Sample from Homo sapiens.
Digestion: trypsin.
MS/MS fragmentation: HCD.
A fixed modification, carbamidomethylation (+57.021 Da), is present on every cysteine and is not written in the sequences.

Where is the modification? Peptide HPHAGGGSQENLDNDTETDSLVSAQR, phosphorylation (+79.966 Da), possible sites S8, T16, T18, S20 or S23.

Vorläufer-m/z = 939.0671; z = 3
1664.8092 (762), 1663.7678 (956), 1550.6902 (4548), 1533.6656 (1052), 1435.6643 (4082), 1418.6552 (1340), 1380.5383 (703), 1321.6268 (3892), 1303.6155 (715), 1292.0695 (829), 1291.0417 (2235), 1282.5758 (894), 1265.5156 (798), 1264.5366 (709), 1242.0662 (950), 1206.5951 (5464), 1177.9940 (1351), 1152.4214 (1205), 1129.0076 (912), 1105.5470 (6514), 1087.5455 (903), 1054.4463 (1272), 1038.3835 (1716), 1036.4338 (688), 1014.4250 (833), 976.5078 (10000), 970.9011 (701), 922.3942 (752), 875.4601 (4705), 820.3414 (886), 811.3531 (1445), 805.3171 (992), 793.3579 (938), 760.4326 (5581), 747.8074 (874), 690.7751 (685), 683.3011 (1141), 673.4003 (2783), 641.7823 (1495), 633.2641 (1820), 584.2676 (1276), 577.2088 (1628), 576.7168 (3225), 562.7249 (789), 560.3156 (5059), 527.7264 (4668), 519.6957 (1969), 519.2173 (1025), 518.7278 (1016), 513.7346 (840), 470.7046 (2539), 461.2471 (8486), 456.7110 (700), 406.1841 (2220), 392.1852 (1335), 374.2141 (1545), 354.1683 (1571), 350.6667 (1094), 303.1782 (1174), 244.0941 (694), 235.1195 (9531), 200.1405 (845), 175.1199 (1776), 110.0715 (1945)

The location is S8: HPHAGGGS(ph)QENLDNDTETDSLVSAQR. y_11 at 1206.5951, y_13 at 1435.6643 and y_14 at 1550.6902 can be explained by S8 but not by T16. The modification must be on S8, not on T18, to fit y_9 at 976.5078, y_10 at 1105.5470 and y_11 at 1206.5951. Ion evidence (y_7 at 760.4326, y_9 at 976.5078 and y_10 at 1105.5470) fits S8, not S20.

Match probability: 99%
Interpreted peaks:
mz,ion
110.0715,immonium H
175.1199,y_1
235.1195,b_2
244.0941,internal EN
303.1782,y_2
354.1683,b_3-H2O
374.2141,y_3
406.1841,b_9-H3PO4^2
461.2471,y_4
470.7046,b_10-H3PO4^2
519.6957,b_10^2
527.7264,b_11-H3PO4^2
560.3156,y_5
576.7168,b_11^2
584.2676,b_12-H3PO4^2
633.2641,b_12^2
641.7823,b_13-H3PO4^2
673.4003,y_6
683.3011,b_8-H3PO4
690.7751,b_13^2
760.4326,y_7
805.3171,b_15^2
811.3531,b_9-H3PO4
875.4601,y_8
976.5078,y_9
1038.3835,b_10
1054.4463,b_11-H3PO4
1087.5455,y_10-H2O
1105.5470,y_10
1129.0076,b_22-H3PO4^2
1152.4214,b_11
1177.9940,b_22^2
1206.5951,y_11
1242.0662,y_24-H3PO4^2
1265.5156,b_12
1282.5758,b_13-H3PO4
1291.0417,y_24^2
1303.6155,y_12-H2O
1321.6268,y_12
1380.5383,b_13
1418.6552,y_13-NH3
1435.6643,y_13
1533.6656,y_14-NH3
1550.6902,y_14
1663.7678,y_15